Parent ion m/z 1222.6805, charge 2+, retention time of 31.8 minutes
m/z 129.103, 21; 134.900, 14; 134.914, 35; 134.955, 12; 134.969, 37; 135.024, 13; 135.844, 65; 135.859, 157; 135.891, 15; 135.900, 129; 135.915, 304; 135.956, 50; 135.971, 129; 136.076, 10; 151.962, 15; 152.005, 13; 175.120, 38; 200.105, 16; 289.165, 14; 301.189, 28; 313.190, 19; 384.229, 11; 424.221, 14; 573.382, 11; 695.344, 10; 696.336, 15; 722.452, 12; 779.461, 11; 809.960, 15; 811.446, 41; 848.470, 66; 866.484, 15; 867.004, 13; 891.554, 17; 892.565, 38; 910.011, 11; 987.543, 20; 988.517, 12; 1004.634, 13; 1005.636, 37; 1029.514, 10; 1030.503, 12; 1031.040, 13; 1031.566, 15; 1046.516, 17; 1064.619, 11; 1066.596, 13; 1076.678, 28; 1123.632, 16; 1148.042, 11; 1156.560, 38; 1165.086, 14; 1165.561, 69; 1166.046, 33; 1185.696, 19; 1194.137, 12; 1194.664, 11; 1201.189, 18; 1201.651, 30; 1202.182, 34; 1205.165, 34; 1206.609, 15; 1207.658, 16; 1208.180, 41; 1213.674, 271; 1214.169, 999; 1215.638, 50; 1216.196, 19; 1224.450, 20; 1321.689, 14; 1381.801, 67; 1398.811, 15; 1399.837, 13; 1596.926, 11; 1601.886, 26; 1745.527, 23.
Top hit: QAIAGANSIGYPVVVRPSYVLGGR
ID confidence: 90%
Calculated mass: 2443.3336 Da
Mass error: +5.3 ppm
Explained intensity: 48%
Backbone bonds with an ion: 9 of 23
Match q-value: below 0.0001
Organism: Nitratidesulfovibrio vulgaris
Order not fixed by the main ion series: Q1-A2, G5-N7, S8-I9, G10-Y11, P12-R16, P17-L21
Identified fragments:
- precursor-NH3++, 1214.169
- precursor-H2O++, 1213.674
- y13-NH3, 1381.801
- y8, 848.470
- y1, 175.120
- y15-NH3, 1601.886
- y9-NH3, 987.543
- b3, 313.190
- y11-NH3, 1185.696
- b11, 1046.516
- b2, 200.105
- y13, 1398.811
- y15++, 809.960
- b8-NH3, 696.336
- b5-NH3, 424.221
- y3, 289.165
- y21++, 1066.596
- b4, 384.229
- y17++, 910.011
- b16, 1596.926
- b8-H2O, 695.344
- b11-NH3, 1029.514
- immonium Y, 136.076

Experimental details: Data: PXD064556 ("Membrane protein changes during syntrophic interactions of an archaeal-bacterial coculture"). The study's record names Nitratidesulfovibrio vulgaris str. Hildenborough and Methanococcus maripaludis S2. Experimental condition: material: whole cells; medium: CCMA medium, anaerobic, 37 °C; time: stationary phase. Proteins were digested with trypsin. The measurements used Orbitrap Exploris 480 as the mass spectrometer and HCD for fragmentation.